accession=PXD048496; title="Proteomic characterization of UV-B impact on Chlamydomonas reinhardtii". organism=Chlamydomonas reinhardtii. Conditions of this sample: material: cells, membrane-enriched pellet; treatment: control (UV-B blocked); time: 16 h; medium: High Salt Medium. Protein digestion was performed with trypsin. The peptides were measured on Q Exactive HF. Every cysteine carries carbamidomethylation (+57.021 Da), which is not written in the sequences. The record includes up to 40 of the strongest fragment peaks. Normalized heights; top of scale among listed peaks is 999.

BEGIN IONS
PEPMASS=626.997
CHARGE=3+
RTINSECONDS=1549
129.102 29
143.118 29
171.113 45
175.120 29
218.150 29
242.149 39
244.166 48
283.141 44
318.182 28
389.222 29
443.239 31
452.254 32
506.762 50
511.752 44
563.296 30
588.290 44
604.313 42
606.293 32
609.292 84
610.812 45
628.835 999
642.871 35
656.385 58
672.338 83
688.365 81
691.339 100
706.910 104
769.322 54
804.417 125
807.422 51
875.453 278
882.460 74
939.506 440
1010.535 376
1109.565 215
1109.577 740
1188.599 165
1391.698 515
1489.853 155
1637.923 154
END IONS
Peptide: AVAFVPGQPHAISAATGER
P(correct): 99%
Also possible: none
Intensity explained: 30%
Bond coverage: 11 of 18
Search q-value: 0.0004
Source protein: Small-subunit processome Utp12 domain-containing protein (CHLRE_12g538500v5, A0A2K3D5C1)
Identified fragments: 143.118 a2 | 171.113 b2 | 175.120 y1 | 242.149 b3 | 283.141 internal-PGQ | 318.182 internal-VAF | 389.222 b4 | 506.762 y10++ | 588.290 internal-PGQPHA | 604.313 y6 | 610.812 y12-NH3++ | 691.339 y7 | 804.417 y8 | 875.453 y9 | 1109.565 y11 | 1391.698 y14